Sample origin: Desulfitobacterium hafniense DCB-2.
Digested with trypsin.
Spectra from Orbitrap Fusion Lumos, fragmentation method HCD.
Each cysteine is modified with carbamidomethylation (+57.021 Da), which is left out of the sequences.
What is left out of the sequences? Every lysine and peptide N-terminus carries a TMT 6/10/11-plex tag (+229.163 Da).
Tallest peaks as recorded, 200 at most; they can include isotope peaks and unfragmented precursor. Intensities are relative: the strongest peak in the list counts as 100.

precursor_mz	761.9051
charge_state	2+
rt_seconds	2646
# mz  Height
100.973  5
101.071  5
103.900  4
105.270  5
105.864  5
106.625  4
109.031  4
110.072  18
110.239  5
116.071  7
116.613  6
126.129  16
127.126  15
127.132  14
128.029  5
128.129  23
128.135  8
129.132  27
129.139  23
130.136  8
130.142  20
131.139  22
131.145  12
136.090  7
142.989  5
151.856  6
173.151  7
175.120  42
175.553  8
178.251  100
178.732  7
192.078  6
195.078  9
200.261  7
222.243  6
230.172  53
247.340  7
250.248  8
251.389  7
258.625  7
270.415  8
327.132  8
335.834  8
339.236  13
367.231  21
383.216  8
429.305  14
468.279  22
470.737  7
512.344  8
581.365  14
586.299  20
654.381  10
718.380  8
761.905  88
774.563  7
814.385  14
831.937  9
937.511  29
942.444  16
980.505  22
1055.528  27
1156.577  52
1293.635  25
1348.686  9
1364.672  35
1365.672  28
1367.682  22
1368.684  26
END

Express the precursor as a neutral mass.
Result 1521.796 Da; calc: (m/z − 1.00728) × 2.

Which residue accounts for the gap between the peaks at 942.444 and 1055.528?
Gap: 113.084 | Match: leucine or isoleucine (L/I) | Residue mass: 113.084

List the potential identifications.
HTLQGGNPAQDR - high

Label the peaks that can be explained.
101.07 immonium Q, 110.07 immonium H, 126.13 tag reporter, 127.13 tag reporter, 127.13 tag reporter, 128.13 tag reporter, 128.14 tag reporter, 129.13 tag reporter, 129.14 tag reporter, 130.14 tag reporter, 130.14 tag reporter, 131.14 tag reporter, 131.15 tag reporter, 175.12 y1, 230.17 cleaved tag, 339.24 a1, 367.23 b1, 468.28 b2, 581.37 b3, 586.30 y5, 761.91 precursor 2+, 814.39 y8, 937.51 b7, 942.44 y9, 1055.53 y10, 1156.58 y11, 1348.69 b11

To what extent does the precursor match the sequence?
+6.9 ppm, based on a calculated m/z of 761.8998.

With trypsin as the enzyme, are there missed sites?
No missed sites.

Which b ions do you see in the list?
b1, b2, b3, b7 and b11.

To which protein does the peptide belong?
Stage 0 sporulation protein A homolog (Dhaf_4779, B8FZ22), residues 338 to 349.